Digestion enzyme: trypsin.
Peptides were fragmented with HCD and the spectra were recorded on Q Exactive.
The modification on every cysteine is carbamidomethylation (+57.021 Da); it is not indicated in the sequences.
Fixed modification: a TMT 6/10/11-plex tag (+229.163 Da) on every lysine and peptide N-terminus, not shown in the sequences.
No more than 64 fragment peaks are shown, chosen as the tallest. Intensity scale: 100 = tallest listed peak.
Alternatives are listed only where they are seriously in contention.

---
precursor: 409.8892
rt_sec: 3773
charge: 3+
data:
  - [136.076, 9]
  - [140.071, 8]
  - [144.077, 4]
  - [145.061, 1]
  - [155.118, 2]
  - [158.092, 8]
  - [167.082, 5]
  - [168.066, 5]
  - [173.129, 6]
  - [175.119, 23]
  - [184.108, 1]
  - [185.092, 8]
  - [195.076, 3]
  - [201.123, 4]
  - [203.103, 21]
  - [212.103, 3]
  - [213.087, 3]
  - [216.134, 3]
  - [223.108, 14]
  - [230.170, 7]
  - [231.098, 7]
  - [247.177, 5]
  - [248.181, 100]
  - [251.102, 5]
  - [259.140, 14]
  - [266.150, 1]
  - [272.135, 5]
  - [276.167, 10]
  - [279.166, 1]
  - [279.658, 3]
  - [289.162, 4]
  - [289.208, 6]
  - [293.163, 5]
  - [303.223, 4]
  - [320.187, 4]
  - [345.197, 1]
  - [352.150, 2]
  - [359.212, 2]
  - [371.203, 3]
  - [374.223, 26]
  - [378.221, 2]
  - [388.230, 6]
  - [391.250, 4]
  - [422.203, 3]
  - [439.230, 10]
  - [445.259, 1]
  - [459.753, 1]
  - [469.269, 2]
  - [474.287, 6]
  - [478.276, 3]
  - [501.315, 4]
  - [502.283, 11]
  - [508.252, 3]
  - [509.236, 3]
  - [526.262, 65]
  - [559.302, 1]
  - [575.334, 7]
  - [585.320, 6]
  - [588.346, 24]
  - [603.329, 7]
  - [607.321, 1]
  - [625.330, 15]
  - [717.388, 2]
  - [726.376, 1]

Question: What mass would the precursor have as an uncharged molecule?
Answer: The m/z less the proton mass (1.00728), all multiplied by 3, is 1226.646 Da.

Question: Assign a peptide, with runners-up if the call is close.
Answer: GSQTVSYTR
How sure: 0.99

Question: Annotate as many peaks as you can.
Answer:
526.262: y4
374.223: b2
175.119: y1
625.330: y5
223.108: int. SY-CO
259.140: y2-NH3
502.283: b3
439.230: y3
276.167: y2
136.076: immonium Y
158.092: y1-NH3
603.329: b4
575.334: a4
230.170: tag ion
585.320: b4-H2O
173.129: int. TV-CO
474.287: a3
251.102: int. SY
201.123: int. TV
509.236: y4-NH3
422.203: y3-NH3
508.252: y4-H2O
352.150: int. SYT
607.321: y5-H2O
726.376: y6

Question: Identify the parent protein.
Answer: IgGFc-binding protein (FCGBP, Q9Y6R7), residues 913 to 921.